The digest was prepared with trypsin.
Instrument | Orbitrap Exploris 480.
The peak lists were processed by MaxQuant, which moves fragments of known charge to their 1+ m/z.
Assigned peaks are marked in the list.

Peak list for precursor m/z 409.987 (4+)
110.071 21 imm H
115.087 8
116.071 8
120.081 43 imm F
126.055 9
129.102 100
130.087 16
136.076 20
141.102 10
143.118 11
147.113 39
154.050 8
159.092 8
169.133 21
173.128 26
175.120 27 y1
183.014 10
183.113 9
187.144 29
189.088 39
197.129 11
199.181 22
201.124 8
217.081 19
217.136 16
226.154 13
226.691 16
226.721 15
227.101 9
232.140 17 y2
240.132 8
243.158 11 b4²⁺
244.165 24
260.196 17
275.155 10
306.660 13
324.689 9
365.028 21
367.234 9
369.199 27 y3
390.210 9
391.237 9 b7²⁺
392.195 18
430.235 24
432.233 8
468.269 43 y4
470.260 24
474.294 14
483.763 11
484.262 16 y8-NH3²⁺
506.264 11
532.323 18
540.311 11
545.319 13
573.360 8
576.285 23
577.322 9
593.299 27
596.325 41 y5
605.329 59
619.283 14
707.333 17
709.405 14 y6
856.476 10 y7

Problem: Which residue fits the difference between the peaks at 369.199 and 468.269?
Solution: Difference 99.070, in line with valine (V) (residue mass 99.068).

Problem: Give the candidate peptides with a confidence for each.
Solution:
1) IKKDPAQFLQVHGR [confident]

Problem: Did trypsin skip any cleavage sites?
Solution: After K2 and K3; 2 in total.

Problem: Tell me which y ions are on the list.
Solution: y1, y2, y3, y4, y5, y6 and y7.

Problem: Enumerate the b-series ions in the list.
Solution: b4 and b7.

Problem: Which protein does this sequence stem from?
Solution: CLK4-associating serine/arginine rich protein (CLASRP, Q8N2M8), residues 33 to 46.